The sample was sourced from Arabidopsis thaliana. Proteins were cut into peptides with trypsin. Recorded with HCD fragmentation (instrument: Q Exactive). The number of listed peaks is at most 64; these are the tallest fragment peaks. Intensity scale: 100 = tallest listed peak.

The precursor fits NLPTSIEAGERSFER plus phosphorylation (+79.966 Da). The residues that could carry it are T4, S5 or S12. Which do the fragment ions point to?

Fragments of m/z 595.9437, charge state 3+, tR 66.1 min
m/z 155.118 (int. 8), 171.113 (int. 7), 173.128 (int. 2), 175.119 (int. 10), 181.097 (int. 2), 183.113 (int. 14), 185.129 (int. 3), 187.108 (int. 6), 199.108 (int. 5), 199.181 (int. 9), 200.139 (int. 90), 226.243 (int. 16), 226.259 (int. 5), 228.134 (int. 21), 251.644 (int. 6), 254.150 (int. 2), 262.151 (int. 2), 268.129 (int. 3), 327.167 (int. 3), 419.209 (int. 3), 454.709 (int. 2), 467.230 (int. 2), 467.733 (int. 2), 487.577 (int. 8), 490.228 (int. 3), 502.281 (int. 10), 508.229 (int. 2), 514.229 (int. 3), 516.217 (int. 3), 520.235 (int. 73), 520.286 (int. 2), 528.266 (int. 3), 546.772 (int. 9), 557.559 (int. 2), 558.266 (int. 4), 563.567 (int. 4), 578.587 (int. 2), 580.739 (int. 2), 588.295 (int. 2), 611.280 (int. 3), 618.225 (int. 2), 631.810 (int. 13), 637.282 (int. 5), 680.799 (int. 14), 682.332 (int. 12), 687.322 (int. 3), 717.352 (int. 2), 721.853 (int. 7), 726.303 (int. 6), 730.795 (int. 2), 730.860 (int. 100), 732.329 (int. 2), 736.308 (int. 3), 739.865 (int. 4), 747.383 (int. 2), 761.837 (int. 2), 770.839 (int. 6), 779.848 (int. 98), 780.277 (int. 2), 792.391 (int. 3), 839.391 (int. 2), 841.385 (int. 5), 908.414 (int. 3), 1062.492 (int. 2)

When tested against y8^2 at 516.217, y9^2 at 580.739 and y10^2 at 637.282, the placement at S12 holds and the placement at S5 does not. The evidence from y8^2 at 516.217, y10^2 at 637.282 and y11^2 at 680.799 fits S12 and not T4. The location is S12: NLPTSIEAGERS[Phospho]FER.

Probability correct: 99%
Assignments: 175.119 is y1; 618.225 is y4; 516.217 is y8^2; 580.739 is y9^2; 637.282 is y10^2; 680.799 is y11^2; 779.848 is y13^2; 520.235 is y13^3; 228.134 is b2; 467.230 is y8-98^2; 1062.492 is y9-98; 588.295 is y10-98^2; 631.810 is y11-98^2; 682.332 is y12-98^2; 730.860 is y13-98^2; 770.839 is y13-18^2; 200.139 is a2; 171.113 is int. PT-28; 181.097 is int. PT-18; 199.108 is int. PT; 528.266 is int. PTSIE; 467.733 is y8-98^2 M+1